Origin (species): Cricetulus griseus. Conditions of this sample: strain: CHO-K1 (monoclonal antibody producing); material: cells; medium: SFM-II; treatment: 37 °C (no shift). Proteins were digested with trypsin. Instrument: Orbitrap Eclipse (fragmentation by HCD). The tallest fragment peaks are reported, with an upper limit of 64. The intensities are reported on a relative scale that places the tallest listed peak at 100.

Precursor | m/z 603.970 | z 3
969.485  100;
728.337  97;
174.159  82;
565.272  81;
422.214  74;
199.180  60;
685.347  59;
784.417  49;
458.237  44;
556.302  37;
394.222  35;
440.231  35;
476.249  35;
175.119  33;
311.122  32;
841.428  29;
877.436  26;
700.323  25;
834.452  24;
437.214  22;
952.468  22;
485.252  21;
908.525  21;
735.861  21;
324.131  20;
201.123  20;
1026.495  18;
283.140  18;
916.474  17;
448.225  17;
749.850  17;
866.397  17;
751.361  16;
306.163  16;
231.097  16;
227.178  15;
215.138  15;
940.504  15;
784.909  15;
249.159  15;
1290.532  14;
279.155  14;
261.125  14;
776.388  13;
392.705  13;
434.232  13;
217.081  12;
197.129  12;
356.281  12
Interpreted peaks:
175.119	y_1 +R
306.163	y_2 +M
556.302	y_4 +HI
685.347	y_5 +E
784.417	y_6 +V
392.705	y_6^2
969.485	y_8 +GQ
485.252	y_8^2
324.131	b_3 +HGE
437.214	b_4 +L
565.272	b_5 +Q
283.140	b_5^2
728.337	b_6 +Y
841.428	b_7 +L
1026.495	b_9 +GQ
448.225	y_7-17^2
952.468	y_8-17
476.249	y_8-18^2
Best hit: HGELQYLGQVEHIMR (prob. 0.99)
Modified residues: none | Monoisotopic mass: 1808.8992 Da | Share of listed intensity explained: 47% | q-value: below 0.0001